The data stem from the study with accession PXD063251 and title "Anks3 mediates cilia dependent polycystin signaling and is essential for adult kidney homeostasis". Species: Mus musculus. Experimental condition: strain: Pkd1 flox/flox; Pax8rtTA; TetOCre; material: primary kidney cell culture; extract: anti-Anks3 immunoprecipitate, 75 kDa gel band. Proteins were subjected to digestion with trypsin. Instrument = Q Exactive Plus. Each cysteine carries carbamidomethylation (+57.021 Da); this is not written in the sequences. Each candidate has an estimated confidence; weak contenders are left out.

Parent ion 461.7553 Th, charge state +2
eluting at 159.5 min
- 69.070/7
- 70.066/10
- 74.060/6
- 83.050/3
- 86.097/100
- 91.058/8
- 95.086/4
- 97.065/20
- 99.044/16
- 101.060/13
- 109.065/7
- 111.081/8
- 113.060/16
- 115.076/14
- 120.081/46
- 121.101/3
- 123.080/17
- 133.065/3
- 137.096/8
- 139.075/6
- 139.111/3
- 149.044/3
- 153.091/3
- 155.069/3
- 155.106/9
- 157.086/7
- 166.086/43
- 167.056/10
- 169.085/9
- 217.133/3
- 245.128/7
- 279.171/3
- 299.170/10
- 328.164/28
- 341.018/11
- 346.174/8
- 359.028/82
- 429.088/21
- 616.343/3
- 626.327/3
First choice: unidentified
Neutral mass: 921.496 Da